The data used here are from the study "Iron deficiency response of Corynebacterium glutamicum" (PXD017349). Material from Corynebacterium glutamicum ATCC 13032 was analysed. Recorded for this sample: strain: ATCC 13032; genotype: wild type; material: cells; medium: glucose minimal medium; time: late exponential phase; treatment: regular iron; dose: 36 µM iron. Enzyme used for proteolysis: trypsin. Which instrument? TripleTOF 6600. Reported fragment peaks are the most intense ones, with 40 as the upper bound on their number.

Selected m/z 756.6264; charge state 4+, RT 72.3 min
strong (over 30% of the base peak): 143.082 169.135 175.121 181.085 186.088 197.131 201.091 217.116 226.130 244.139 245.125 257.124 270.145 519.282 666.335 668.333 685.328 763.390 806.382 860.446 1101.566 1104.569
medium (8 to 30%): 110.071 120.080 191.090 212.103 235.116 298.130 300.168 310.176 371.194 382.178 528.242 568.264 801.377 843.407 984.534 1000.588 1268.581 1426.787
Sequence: ANAAPVIVPERSDVSTDTPTAAPPFWGTR
How sure: weak
Precursor neutral mass: 3022.476 Da
Peak assignments:
120.080,Imm-F
175.121,y1
186.088,b2
257.124,b3
270.145,int PTA
371.194,int TPTA
666.335,y5
763.390,y6
843.407,y7-NH3
860.446,y7